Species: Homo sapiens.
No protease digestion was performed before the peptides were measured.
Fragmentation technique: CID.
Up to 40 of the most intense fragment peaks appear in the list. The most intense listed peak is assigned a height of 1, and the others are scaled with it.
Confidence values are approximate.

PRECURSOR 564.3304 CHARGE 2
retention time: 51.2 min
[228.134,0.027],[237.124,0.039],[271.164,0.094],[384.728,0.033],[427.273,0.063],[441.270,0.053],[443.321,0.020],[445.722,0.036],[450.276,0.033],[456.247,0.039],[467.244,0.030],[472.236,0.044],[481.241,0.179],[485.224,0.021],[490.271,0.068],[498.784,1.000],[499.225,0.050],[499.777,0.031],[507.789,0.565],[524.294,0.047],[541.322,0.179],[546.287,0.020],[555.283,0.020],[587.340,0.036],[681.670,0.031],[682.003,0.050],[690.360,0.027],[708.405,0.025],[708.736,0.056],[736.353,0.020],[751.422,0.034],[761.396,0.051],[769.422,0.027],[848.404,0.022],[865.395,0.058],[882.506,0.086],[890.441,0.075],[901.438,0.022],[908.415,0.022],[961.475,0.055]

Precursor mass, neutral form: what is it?
First m/z − 1.00728, then × 2: 1126.646 Da.

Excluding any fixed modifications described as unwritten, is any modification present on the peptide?
No.

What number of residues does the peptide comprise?
Residues: 9.

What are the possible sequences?
RRIDLNLDI
P(correct): 0.99

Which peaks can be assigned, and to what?
- internal LN, 228.134
- b(4)^2+, 271.164
- b(6)^2+, 384.728
- b(7)^2+, 441.270
- y(4)-H2O, 456.247
- b(8)-NH3^2+, 490.271
- b(8)^2+, 498.784
- b(4)-NH3, 524.294
- b(4), 541.322
- y(5), 587.340
- b(6)-NH3, 751.422

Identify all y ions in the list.
y5.

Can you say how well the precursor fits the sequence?
From the calculated m/z, 564.3302, an error of +0.3 ppm follows.

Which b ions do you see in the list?
b4, b6, b7 and b8.

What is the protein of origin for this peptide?
Dual specificity mitogen-activated protein kinase kinase 7 (MAP2K7, O14733), residues 26 to 34.